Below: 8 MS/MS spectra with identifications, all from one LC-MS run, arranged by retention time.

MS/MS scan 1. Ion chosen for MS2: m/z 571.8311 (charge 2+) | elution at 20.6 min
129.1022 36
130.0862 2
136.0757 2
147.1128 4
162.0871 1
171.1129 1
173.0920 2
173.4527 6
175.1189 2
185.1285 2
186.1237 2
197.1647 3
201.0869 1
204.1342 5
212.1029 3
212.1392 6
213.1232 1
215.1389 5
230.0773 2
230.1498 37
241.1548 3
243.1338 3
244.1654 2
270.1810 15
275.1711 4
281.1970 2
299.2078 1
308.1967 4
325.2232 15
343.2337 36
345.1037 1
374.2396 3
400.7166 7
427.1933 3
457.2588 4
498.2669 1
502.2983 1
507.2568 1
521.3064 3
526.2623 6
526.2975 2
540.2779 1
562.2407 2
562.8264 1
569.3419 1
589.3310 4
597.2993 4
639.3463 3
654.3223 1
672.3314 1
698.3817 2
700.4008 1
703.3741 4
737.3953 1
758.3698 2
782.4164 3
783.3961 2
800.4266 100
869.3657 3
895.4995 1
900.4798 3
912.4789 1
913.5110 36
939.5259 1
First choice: TKLPNSQVAGK
Conf.: 0.99
Modified residues: none
Taxon: Sulfurospirillum multivorans
Peaks accounted for: 129.1022 is y1-H2O; 130.0862 is y1-NH3; 147.1128 is y1; 171.1129 is int(VA); 186.1237 is y2-H2O; 204.1342 is y2; 212.1029 is int(PN); 212.1392 is b2-H2O; 213.1232 is b2-NH3; 230.1498 is b2; 275.1711 is y3; 325.2232 is b3-H2O; 343.2337 is b3; 374.2396 is y4; 400.7166 is y8^2+; 427.1933 is int(PNSQ); 457.2588 is y9^2+; 502.2983 is y5; 521.3064 is y10^2+; 526.2623 is int(PNSQV); 562.8264 is prec-H2O^2+; 589.3310 is y6; 597.2993 is int(PNSQVA); 703.3741 is y7; 782.4164 is y8-H2O; 783.3961 is y8-NH3; 800.4266 is y8; 895.4995 is y9-H2O; 913.5110 is y9; 939.5259 is b9
Another precursor seems to contribute: NDDVETIAHK/2 at m/z 571.28, with 230.0773 is b2; 345.1037 is b3; 569.3419 is y5; 698.3817 is y6; 912.4789 is y8

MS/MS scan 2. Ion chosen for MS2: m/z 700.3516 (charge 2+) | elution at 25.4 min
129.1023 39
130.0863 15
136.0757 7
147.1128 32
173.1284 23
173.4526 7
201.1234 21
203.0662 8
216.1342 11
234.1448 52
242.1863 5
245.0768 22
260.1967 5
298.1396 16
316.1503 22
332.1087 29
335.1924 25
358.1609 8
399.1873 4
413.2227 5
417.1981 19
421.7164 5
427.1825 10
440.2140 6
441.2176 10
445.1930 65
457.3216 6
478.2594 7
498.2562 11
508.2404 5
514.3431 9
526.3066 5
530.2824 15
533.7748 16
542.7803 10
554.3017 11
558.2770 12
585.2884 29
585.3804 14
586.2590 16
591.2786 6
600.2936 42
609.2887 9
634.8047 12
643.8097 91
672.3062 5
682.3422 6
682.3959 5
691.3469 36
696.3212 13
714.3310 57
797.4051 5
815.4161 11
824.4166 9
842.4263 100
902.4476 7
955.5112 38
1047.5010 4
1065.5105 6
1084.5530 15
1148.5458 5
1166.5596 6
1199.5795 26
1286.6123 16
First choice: LSDEIKESYTSK
Conf.: 0.99
Modified residues: none
Taxon: Sulfurospirillum multivorans
Peaks accounted for: 129.1023 is y1-H2O; 130.0863 is y1-NH3; 136.0757 is imm Y; 147.1128 is y1; 173.1284 is a2; 201.1234 is b2; 203.0662 is int(SD); 216.1342 is y2-H2O; 234.1448 is y2; 242.1863 is int(IK); 245.0768 is int(DE); 298.1396 is b3-H2O; 316.1503 is b3; 332.1087 is int(SDE); 335.1924 is y3; 358.1609 is int(DEI); 417.1981 is a4; 421.7164 is y7^2+; 427.1825 is b4-H2O; 445.1930 is b4; 478.2594 is y8^2+; 498.2562 is y4; 508.2404 is int(KESY); 530.2824 is a5; 533.7748 is y9-H2O^2+; 542.7803 is y9^2+; 558.2770 is b5; 585.2884 is y5; 600.2936 is y10^2+; 634.8047 is y11-H2O^2+; 643.8097 is y11^2+; 691.3469 is prec-H2O^2+; 696.3212 is y6-H2O; 714.3310 is y6; 797.4051 is b7-H2O; 815.4161 is b7; 824.4166 is y7-H2O; 842.4263 is y7; 902.4476 is b8; 955.5112 is y8; 1047.5010 is b9-H2O; 1065.5105 is b9; 1084.5530 is y9; 1148.5458 is b10-H2O; 1166.5596 is b10; 1199.5795 is y10; 1286.6123 is y11

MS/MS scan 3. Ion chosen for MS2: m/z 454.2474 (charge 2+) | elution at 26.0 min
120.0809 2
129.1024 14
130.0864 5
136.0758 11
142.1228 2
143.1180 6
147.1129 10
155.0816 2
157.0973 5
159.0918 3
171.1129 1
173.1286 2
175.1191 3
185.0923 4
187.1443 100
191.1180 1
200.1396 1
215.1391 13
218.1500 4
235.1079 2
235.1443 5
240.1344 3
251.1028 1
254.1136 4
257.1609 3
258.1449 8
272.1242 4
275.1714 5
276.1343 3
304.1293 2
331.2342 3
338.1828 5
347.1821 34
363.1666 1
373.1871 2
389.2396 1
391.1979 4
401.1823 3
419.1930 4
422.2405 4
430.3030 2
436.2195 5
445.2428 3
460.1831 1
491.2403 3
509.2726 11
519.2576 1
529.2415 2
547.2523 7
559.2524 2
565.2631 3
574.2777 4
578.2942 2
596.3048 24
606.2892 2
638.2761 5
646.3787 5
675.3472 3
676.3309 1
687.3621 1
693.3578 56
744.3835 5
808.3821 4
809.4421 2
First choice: TLPSSFQK
Conf.: 0.99
Modified residues: none
Taxon: Sulfurospirillum multivorans
Peaks accounted for: 120.0809 is imm F; 129.1024 is y1-H2O; 130.0864 is y1-NH3; 147.1129 is y1; 157.0973 is int(PS-CO); 185.0923 is int(PS); 187.1443 is a2; 215.1391 is b2; 235.1079 is int(SF); 254.1136 is int(PSS-H2O); 257.1609 is y2-H2O; 258.1449 is y2-NH3; 272.1242 is int(PSS); 275.1714 is y2; 276.1343 is int(FQ); 347.1821 is y6^2+; 363.1666 is int(SFQ); 419.1930 is int(PSSF); 422.2405 is y3; 445.2428 is prec-H2O^2+; 509.2726 is y4; 547.2523 is int(PSSFQ); 578.2942 is y5-H2O; 596.3048 is y5; 675.3472 is y6-H2O; 676.3309 is y6-NH3; 693.3578 is y6

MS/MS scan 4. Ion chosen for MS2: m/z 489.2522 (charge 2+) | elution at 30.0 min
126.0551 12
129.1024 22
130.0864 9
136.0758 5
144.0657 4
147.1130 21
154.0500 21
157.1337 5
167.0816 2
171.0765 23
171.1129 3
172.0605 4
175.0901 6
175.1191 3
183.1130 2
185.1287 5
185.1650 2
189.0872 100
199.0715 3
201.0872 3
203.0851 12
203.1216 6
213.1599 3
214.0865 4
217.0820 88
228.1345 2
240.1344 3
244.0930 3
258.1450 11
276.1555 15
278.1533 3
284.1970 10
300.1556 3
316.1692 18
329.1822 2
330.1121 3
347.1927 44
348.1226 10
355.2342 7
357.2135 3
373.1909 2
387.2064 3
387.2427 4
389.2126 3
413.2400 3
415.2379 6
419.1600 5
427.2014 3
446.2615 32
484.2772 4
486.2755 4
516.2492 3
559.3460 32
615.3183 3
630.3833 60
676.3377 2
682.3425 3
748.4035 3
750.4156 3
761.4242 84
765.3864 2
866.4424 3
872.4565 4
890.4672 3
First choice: SEMALVAEK
Conf.: 0.99
Modified residues: none
Taxon: Sulfurospirillum multivorans
Peaks accounted for: 129.1024 is y1-H2O; 130.0864 is y1-NH3; 147.1130 is y1; 157.1337 is int(AL-CO); 171.1129 is int(VA); 175.0901 is int(MA-CO); 185.1287 is int(AL); 185.1650 is int(LV-CO); 189.0872 is a2; 199.0715 is b2-H2O; 201.0872 is int(AE); 203.0851 is int(MA); 213.1599 is int(LV); 217.0820 is b2; 258.1450 is y2-H2O; 276.1555 is y2; 284.1970 is int(ALV); 300.1556 is int(VAE); 316.1692 is int(MAL); 329.1822 is y3-H2O; 330.1121 is b3-H2O; 347.1927 is y3; 348.1226 is b3; 355.2342 is int(ALVA); 413.2400 is int(LVAE); 415.2379 is int(MALV); 419.1600 is b4; 446.2615 is y4; 559.3460 is y5; 630.3833 is y6; 761.4242 is y7; 872.4565 is y8-H2O; 890.4672 is y8

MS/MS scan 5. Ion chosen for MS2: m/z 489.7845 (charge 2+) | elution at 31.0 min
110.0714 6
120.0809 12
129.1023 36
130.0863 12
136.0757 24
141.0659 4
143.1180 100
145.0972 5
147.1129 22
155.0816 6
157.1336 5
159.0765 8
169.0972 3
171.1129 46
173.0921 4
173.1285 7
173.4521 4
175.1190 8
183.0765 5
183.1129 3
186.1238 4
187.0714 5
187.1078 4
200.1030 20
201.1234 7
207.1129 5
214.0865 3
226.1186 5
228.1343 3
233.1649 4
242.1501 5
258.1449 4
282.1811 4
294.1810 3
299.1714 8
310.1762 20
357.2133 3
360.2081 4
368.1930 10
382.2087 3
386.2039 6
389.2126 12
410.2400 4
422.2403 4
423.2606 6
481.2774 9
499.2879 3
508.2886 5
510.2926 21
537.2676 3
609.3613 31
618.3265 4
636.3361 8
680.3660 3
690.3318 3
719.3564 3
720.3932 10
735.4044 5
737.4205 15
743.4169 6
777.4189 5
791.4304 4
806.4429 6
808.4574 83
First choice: AVAQVSIYK
Conf.: 0.99
Modified residues: none
Taxon: Sulfurospirillum multivorans
Peaks accounted for: 129.1023 is y1-H2O; 130.0863 is y1-NH3; 136.0757 is imm Y; 143.1180 is a2; 147.1129 is y1; 169.0972 is int(VS-H2O); 171.1129 is b2; 173.1285 is int(SI-CO); 183.1129 is int(SI-H2O); 187.1078 is int(VS); 200.1030 is int(AQ); 201.1234 is int(SI); 228.1343 is int(QV); 242.1501 is b3; 299.1714 is int(VAQ); 310.1762 is y2; 360.2081 is y6-H2O^2+; 386.2039 is int(AQVS); 423.2606 is y3; 510.2926 is y4; 609.3613 is y5; 720.3932 is y6-NH3; 737.4205 is y6; 791.4304 is y7-NH3; 808.4574 is y7

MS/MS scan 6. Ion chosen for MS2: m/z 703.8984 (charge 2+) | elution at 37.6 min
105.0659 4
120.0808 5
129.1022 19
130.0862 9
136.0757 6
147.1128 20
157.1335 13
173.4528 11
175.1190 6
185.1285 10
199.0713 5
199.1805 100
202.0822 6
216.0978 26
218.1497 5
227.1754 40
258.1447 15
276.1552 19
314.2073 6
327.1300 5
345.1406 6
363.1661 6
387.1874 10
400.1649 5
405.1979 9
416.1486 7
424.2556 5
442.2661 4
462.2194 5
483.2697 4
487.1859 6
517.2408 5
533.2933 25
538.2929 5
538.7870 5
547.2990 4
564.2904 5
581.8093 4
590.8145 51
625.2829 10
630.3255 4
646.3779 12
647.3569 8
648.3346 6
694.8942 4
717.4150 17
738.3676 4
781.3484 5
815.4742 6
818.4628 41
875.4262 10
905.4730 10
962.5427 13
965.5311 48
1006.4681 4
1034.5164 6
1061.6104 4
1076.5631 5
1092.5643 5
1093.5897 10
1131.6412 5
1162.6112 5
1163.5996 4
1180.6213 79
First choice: LISQFTAIKEEK
Conf.: 0.99
Modified residues: none
Taxon: Sulfurospirillum multivorans
Peaks accounted for: 120.0808 is imm F; 129.1022 is y1-H2O; 130.0862 is y1-NH3; 147.1128 is y1; 157.1335 is int(AI-CO); 185.1285 is int(AI); 199.1805 is a2; 216.0978 is int(SQ); 227.1754 is b2; 258.1447 is y2-H2O; 276.1552 is y2; 314.2073 is b3; 363.1661 is int(SQF); 387.1874 is y3-H2O; 405.1979 is y3; 424.2556 is b4-H2O; 442.2661 is b4; 483.2697 is y8^2+; 533.2933 is y4; 538.2929 is y9-H2O^2+; 538.7870 is y9-NH3^2+; 547.2990 is y9^2+; 581.8093 is y10-H2O^2+; 590.8145 is y10^2+; 646.3779 is y5; 647.3569 is y11^2+; 694.8942 is prec-H2O^2+; 717.4150 is y6; 818.4628 is y7; 965.5311 is y8; 1076.5631 is y9-NH3; 1093.5897 is y9; 1131.6412 is b10; 1162.6112 is y10-H2O; 1163.5996 is y10-NH3; 1180.6213 is y10

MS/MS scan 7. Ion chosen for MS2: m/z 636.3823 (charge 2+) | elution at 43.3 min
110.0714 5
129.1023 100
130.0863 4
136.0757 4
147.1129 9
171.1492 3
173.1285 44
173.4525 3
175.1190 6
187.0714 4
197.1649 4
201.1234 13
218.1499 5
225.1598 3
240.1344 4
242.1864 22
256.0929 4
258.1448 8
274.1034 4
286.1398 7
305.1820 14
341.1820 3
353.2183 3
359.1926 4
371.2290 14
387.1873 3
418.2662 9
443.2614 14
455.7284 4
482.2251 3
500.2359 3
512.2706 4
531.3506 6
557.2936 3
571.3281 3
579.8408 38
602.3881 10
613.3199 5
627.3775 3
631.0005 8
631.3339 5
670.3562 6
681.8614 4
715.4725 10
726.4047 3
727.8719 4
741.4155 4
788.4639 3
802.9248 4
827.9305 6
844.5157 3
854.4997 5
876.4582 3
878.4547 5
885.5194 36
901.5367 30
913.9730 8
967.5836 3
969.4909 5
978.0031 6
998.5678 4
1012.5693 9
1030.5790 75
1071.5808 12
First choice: LKEGELALLSAK
Conf.: 0.99
Modified residues: none
Peaks accounted for: 129.1023 is y1-H2O; 130.0863 is y1-NH3; 147.1129 is y1; 187.0714 is int(EG); 201.1234 is y2-NH3; 218.1499 is y2; 225.1598 is b2-NH3; 240.1344 is int(KE-H2O); 242.1864 is b2; 258.1448 is int(KE); 305.1820 is y3; 353.2183 is b3-H2O; 371.2290 is b3; 418.2662 is y4; 531.3506 is y5; 557.2936 is b5; 571.3281 is y11-NH3^2+; 579.8408 is y11^2+; 602.3881 is y6; 627.3775 is prec-H2O^2+; 715.4725 is y7; 741.4155 is b7; 844.5157 is y8; 854.4997 is b8; 901.5367 is y9; 967.5836 is b9; 1012.5693 is y10-H2O; 1030.5790 is y10

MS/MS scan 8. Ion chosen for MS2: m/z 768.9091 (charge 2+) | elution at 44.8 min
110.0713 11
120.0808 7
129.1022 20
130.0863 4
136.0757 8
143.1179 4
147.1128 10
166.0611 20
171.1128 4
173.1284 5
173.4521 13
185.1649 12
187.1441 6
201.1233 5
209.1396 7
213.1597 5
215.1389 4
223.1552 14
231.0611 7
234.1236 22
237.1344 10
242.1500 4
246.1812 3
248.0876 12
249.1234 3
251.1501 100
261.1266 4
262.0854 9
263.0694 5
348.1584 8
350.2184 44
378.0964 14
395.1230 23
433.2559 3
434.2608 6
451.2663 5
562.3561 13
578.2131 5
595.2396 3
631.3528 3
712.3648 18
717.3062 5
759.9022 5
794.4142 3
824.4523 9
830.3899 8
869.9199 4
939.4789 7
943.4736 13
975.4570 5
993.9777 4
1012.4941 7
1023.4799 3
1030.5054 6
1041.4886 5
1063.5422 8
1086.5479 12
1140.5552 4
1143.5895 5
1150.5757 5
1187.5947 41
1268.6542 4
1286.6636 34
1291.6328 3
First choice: LHVTFDFDKSTVK
Conf.: 0.99
Modified residues: none
Taxon: Sulfurospirillum multivorans
Peaks accounted for: 110.0713 is imm H; 120.0808 is imm F; 129.1022 is y1-H2O; 130.0863 is y1-NH3; 147.1128 is y1; 173.1284 is int(VT-CO); 201.1233 is int(VT); 209.1396 is int(HV-CO); 223.1552 is a2; 237.1344 is int(HV); 246.1812 is y2; 249.1234 is int(TF); 251.1501 is b2; 350.2184 is b3; 433.2559 is b4-H2O; 434.2608 is y4; 451.2663 is b4; 562.3561 is y5; 712.3648 is y12^2+; 759.9022 is prec-H2O^2+; 824.4523 is y7; 939.4789 is y8; 975.4570 is b8; 1086.5479 is y9; 1187.5947 is y10; 1268.6542 is y11-H2O; 1286.6636 is y11; 1291.6328 is b11
Another precursor seems to contribute: TKDNEELLSIM[+15.9949]ND/2 at m/z 769.36, with 248.0876 is y2; 395.1230 is y3; 595.2396 is y5; 717.3062 is b6; 830.3899 is b7; 943.4736 is b8; 1030.5054 is b9; 1143.5895 is b10

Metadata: Species in the dataset: Sulfurospirillum multivorans and Sulfurospirillum cavolei NBRC 109482. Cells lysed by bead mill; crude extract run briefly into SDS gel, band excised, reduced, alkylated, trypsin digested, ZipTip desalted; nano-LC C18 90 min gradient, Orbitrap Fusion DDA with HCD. Recorded for this sample: material: cells; extract: crude extract, short SDS gel cleanup. The peptides come from proteins digested with trypsin. Acquisition: HCD on Orbitrap Fusion.